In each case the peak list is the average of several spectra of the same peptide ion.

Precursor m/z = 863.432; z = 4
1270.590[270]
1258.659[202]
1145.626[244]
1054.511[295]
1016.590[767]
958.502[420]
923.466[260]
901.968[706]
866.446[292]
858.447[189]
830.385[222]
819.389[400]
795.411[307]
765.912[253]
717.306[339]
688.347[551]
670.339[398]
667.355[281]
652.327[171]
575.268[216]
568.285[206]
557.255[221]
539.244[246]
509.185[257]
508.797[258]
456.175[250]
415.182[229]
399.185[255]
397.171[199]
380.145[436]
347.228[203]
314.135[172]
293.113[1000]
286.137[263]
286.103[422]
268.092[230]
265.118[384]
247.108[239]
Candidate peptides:
1. N(deam)STLSALMPSETSSQISNATNGIEPPRGYVSIK	very likely
Molecular formula: C146H240N40O54S
Monoisotopic mass: 3449.6984 Da
Bonds covered: 10 of 32
From protein: Ribonucleoside-diphosphate reductase 1 subunit alpha (nrdA, P00452)
Taxon: Escherichia coli
Peaks accounted for: y3 = 347.228; y9 = 1016.590; y9++ = 508.797; y10 = 1145.626; y14++ = 765.912; y16++ = 858.447; y17++ = 901.968; y18++ = 958.502; b6 = 575.268; b7 = 688.347; b8 = 819.389; b3-H2O = 286.103; b4-H2O = 399.185; b6-H2O = 557.255; b7-H2O = 670.339; int. PSE = 314.135; int. PSET = 415.182

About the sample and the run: Species sampled: Escherichia coli. Fragmentation type: HCD.